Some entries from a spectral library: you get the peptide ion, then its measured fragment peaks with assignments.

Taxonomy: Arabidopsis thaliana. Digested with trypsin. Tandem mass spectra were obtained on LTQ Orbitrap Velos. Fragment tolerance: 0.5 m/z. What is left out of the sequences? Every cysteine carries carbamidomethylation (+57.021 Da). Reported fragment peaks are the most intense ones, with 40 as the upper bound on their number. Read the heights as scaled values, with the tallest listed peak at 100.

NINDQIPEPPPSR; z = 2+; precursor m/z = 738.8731
```
444.41  5.1
456.39  4.1 <y4>
542.35  3.3
545.54  4.2
553.37  53.0 <y5>
568.39  4.3 <b5-NH3>
585.40  5.8 <b5>
592.36  3.2
625.52  6.7 <y11 2+>
629.45  3.3
652.49  5.7
664.48  10.5 <y6-H2O>
680.49  7.8 <b6-H2O>
681.46  22.9 <b6-NH3>
685.88  7.2
689.19  5.2
693.74  11.3
698.37  75.5 <b6>
702.52  17.7
707.66  6.3
715.69  5.8
721.61  20.8
730.11  70.2 <precursor-H2O 2+>
761.57  3.4 <y7-H2O>
779.53  100.0 <y7>
803.83  4.6
822.81  3.2
838.72  4.3
886.60  3.3
889.72  4.2
892.62  11.1 <y8>
896.47  4.0
902.58  4.4
907.66  9.9 <b8-NH3>
924.52  39.6 <b8>
934.75  5.9
962.65  3.2
1008.74  3.2
1020.73  5.4 <y9>
1250.79  5.7
```
Match confidence: 0.99

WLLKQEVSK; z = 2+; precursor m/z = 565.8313
```
234.19  7.8 <y2>
255.31  15.9
272.28  27.3 <a2>
300.28  17.9 <b2>
333.49  9.1
364.36  14.3
413.40  9.1 <b3>
416.50  13.4 <y7 2+>
462.40  8.2 <y4>
472.88  27.1 <y8 2+>
485.58  8.8
504.55  8.1
511.54  7.9
516.10  7.7
523.93  8.3
530.12  8.9
543.69  21.2
547.15  33.5
548.10  24.0
557.16  100.0 <precursor-H2O 2+>
557.88  34.4
590.41  23.1 <y5>
669.51  8.1 <b5>
700.64  11.6
710.66  14.5
718.52  35.9 <y6>
727.39  15.6
734.96  10.9
739.73  11.2
746.84  10.3
756.20  19.3
766.59  25.8
769.56  14.5
784.62  25.6
798.70  14.4 <b6>
825.36  23.5
831.65  92.7 <y7>
897.61  21.6 <b7>
944.72  12.9 <y8>
984.72  10.0 <b8>
```
Match confidence: 0.99

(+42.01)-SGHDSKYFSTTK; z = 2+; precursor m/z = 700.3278
```
439.30  8.9 <b4>
443.35  10.4
483.22  7.7
530.37  9.3
542.35  8.9
579.57  6.8
583.48  11.8 <y5>
592.14  6.7
601.54  66.3
618.60  9.4
629.56  16.6
635.66  19.0
639.50  6.5
647.15  20.4
657.51  21.5
660.68  9.9
665.16  9.1
671.53  6.9
678.75  30.4
682.64  66.6
683.51  16.1
690.74  49.4
691.68  100.0 <precursor-H2O 2+>
744.55  29.6
746.48  8.2 <y6>
772.50  8.6
799.50  7.0 <b7-H2O>
859.58  25.9
871.66  5.9
907.63  5.8
958.66  30.6
961.60  20.3 <y8>
964.67  9.1 <b8>
1051.73  8.1 <b9>
1073.63  42.4
1076.63  15.5 <y9>
1098.66  5.2
1201.86  13.2
1225.84  9.8
1253.64  6.0
```
Match confidence: 0.99

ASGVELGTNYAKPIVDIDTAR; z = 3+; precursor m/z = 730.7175
```
287.29  6.0 <a4>
315.21  4.4 <b4>
426.28  3.4 <b5-H2O>
444.24  5.0
462.43  4.0
500.48  26.8 <y9 2+>
530.92  4.0
539.34  8.2 <b6-H2O>
557.31  15.6 <b6>
564.63  15.2 <y10 2+>
572.35  25.8
575.45  5.9 <y5>
584.52  3.9
596.49  4.0
600.05  6.8 <y11 2+>
635.33  4.8
638.65  4.4
644.77  3.5 <b13 2+>
659.30  4.4
678.29  10.3 <y19 3+>
690.52  16.3 <y6>
711.06  4.5
712.53  20.8
715.76  6.7
721.64  14.8
737.52  4.3
789.41  29.8 <y7>
808.72  12.3 <b16 2+ or y15-H2O 2+>
817.70  85.5 <y15 2+>
865.29  4.6
874.30  41.2 <y16 2+>
922.85  4.0
938.79  100.0 <y17 2+>
999.56  39.3 <y9>
1007.91  3.9
1016.82  18.8 <y19 2+>
1045.67  8.0
1060.60  6.6
1063.62  16.2 <b11>
1191.65  14.2 <b12>
```
Match confidence: 0.99

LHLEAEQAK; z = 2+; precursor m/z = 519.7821
```
178.17  2.7
223.24  3.8 <a2>
234.20  8.2 <b2-NH3>
242.25  3.0
251.25  35.0 <b2>
263.26  2.3
346.51  2.6
364.40  13.9 <b3>
388.52  4.1
439.70  4.6
463.54  36.7 <y8 2+>
470.31  2.3
475.28  2.9
486.68  2.2
492.57  2.4
493.40  4.3 <b4>
502.54  41.3
507.67  5.2
510.09  15.0
511.03  25.4 <precursor-H2O 2+>
512.95  8.4
533.48  2.3
537.32  2.7
546.35  7.5
634.49  1.8
657.60  2.9
662.53  5.3
666.50  4.6
667.66  2.0
671.03  2.5
675.49  23.5 <y6 or b6-H2O>
678.40  2.0
693.34  3.0 <b6>
775.56  8.5
788.55  100.0 <y7>
795.48  18.8
802.62  2.2
821.62  2.5 <b7>
892.56  4.3 <b8>
901.64  2.6
```
Match confidence: 0.99